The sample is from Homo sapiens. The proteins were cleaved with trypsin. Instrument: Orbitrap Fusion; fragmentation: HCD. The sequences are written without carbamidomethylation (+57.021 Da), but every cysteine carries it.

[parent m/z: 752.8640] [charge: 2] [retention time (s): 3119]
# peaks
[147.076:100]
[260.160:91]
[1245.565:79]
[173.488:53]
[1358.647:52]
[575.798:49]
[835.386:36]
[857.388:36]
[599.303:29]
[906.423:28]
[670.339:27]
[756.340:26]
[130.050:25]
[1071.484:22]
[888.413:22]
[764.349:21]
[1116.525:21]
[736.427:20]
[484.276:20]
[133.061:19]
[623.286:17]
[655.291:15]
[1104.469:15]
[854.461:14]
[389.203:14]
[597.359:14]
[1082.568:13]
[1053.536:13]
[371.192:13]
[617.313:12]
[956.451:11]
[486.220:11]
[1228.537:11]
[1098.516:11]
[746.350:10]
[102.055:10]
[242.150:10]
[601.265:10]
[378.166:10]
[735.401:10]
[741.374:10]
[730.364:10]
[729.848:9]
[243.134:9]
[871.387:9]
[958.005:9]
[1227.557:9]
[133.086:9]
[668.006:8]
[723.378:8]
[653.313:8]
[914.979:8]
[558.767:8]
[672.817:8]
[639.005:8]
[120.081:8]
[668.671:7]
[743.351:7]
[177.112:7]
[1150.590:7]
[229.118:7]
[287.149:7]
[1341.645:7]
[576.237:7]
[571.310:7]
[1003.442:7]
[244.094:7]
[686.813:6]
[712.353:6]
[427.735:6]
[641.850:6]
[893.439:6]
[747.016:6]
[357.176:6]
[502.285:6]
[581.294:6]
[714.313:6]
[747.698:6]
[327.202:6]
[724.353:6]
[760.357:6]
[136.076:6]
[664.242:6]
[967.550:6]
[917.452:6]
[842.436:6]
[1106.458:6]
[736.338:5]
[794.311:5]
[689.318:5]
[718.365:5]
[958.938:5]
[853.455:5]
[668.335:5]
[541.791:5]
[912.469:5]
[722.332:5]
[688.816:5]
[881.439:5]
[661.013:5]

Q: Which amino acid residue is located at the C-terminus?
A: Glutamine, Q.

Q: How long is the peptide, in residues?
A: 13 residues long.

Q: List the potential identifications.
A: ELENLAAM(ox)DLELQ (98%)

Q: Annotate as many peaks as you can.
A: 102.055 a1; 130.050 y1-17; 147.076 y1; 229.118 internal DL; 242.150 y2-18; 243.134 b2; 244.094 internal EN; 260.160 y2; 357.176 internal LEN; 371.192 y3-18; 389.203 y3; 484.276 y4-18; 486.220 b4; 502.285 y4; 571.310 a5; 581.294 b5-18; 599.303 b5; 617.313 y5; 653.313 b6-17; 670.339 b6; 724.353 b7-17; 741.374 b7; 764.349 y6; 835.386 y7; 871.387 b8-17; 888.413 b8; 906.423 y8; 1003.442 b9; 1098.516 b10-18; 1116.525 b10; 1227.557 b11-18; 1228.537 b11-17; 1245.565 b11; 1358.647 b12

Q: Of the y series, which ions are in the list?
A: y1, y2, y3, y4, y5, y6, y7 and y8.